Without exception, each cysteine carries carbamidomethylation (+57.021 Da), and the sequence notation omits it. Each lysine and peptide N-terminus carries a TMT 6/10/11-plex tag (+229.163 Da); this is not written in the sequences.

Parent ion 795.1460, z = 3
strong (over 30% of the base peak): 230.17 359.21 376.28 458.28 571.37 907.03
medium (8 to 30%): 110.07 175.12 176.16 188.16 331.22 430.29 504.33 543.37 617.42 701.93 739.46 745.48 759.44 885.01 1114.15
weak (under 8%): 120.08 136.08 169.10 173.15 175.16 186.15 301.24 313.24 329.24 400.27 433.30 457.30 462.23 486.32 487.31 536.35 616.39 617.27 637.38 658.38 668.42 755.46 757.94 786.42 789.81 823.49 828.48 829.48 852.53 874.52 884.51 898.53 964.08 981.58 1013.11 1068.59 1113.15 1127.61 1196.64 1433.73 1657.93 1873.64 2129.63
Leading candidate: EVLPALEGNKEQIQK 99%
Calculated mass: 2382.4091 Da | Mass error: +3.0 ppm | Explained intensity: 75% | Backbone bonds with an ion: 13 of 14 | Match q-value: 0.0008 | Source protein: Prefoldin subunit 2 (Pfdn2, O70591) | Position in protein: 85-99
Explained peaks: 230.17: whole tag, 359.21: b1+, 458.28: b2+, 571.37: b3+, 907.03: y12++, 376.28: y1+, 331.22: a1+, 430.29: a2+, 504.33: y2+, 701.93: y8++, 745.48: y4+, 739.46: b5+, 543.37: a3+, 617.42: y3+, 981.58: b7+, 898.53: y12-NH3++, 616.39: y6++, 874.52: y5+, 487.31: y2-NH3+, 755.46: b10++, 852.53: b6+, 486.32: y2-H2O+, 668.42: b4+, 169.10: int(PA), 1013.11: y14++, 658.38: int(EGNK)

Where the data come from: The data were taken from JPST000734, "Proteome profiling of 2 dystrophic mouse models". Biological source: Mus musculus. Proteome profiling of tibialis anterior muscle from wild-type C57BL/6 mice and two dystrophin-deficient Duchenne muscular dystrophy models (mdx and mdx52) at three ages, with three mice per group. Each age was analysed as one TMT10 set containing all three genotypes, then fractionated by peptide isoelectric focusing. Protein digestion was performed with trypsin. Fragmentation was carried out by HCD, with Q Exactive as the instrument.